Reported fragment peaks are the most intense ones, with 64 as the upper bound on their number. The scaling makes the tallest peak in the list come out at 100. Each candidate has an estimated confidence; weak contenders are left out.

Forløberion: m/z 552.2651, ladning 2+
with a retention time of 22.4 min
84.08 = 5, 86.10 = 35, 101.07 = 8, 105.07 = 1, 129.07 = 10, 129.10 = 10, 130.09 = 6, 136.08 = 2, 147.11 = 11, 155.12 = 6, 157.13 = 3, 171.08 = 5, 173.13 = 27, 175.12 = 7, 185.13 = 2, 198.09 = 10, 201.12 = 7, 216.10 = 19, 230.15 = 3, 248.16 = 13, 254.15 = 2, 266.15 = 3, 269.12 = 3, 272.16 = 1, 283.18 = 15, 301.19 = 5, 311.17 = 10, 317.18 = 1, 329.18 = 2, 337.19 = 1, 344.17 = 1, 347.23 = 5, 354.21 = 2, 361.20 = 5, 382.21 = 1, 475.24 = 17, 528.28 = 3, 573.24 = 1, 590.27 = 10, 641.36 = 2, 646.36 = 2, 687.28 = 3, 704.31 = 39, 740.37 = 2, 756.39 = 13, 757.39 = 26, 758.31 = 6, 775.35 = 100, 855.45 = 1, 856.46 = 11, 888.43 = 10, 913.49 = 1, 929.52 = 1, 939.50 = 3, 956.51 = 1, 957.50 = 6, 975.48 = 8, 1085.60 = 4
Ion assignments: Imm-L/I = 86.10, a2 = 101.07, b2 = 129.07, int(IA-CO) = 157.13, int(SI-CO) = 173.13, y1 = 175.12, int(IA) = 185.13, b3-H2O = 198.09, int(SI) = 201.12, b3 = 216.10, int(ASI-H2O) = 254.15, int(ASI) = 272.16, a4 = 301.19, b4-H2O = 311.17, b4 = 329.18, y2-NH3 = 344.17, y2 = 361.20, b5-H2O = 382.21, y3 = 475.24, y4-NH3 = 573.24, y4 = 590.27, y5-NH3 = 687.28, y5 = 704.31, y6-NH3 = 758.31, y6 = 775.35, y7 = 888.43
Assignment: GASIANDNWR
Certainty: confident, 99%
Explained intensity: 66% | Bonds covered: 8 of 9 | Source protein: TPR repeat-containing protein (SMACR_07281, A0A8S8ZLY3) | Protein's organism: Sordaria macrospora
Probably mixed in: REELLDVTK/2 at m/z 551.81, with y1 = 147.11, y2 = 248.16, y3 = 347.23, b4 = 528.28, b5 = 641.36, b6 = 756.39

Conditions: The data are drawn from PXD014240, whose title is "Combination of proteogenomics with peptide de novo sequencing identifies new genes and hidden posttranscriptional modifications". The specimen is from Sordaria macrospora. Recorded for this sample: strain: R19027 (wild type); genotype: wild type; genome: PRJNA391581; material: mycelium; time: 7 days; medium: BMM liquid medium; method: trypsin digestion, pH 8. Protease: trypsin.